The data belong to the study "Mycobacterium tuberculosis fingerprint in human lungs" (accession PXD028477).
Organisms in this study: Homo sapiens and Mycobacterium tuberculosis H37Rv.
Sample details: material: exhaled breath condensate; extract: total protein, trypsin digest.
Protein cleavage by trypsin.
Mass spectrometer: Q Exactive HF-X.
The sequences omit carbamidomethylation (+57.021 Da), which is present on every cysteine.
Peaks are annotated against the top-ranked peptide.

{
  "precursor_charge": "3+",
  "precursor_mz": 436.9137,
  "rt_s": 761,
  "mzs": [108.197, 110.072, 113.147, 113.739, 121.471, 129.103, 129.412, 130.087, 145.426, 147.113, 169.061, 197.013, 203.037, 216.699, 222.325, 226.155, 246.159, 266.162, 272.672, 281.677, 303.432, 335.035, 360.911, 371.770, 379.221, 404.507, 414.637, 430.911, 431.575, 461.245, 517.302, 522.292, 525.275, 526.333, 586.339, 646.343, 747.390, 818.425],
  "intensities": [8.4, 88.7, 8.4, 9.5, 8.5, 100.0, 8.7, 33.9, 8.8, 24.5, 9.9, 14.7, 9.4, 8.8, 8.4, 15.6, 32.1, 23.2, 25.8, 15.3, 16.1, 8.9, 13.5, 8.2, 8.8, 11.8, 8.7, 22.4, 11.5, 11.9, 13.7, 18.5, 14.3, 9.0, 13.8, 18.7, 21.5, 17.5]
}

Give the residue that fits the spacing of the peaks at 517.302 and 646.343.
The spacing of 129.041 matches glutamate (E), whose residue mass is 129.043.

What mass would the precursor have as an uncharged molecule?
Neutral mass = 3 × (m/z − 1.00728) = 1307.719 Da.

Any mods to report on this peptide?
No, there is none to report.

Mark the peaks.
110.07 (immonium H); 129.10 (y1-H2O); 130.09 (y1-NH3); 147.11 (y1); 226.16 (internal-KP); 246.16 (b4²⁺); 266.16 (b2); 272.67 (b5-H2O²⁺); 281.68 (b5²⁺); 430.91 (prec-H2O³⁺); 461.25 (b8²⁺); 517.30 (y4); 522.29 (y9²⁺); 525.28 (b9²⁺); 586.34 (y10²⁺); 646.34 (y5); 747.39 (y6); 818.43 (y7)

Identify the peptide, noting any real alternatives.
HKPKATEEQLK
How sure: 99%
Other candidates: nothing close

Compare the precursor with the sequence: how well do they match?
Calc. m/z 436.9139, error -0.4 ppm.

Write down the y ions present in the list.
y1, y4, y5, y6, y7, y9 and y10.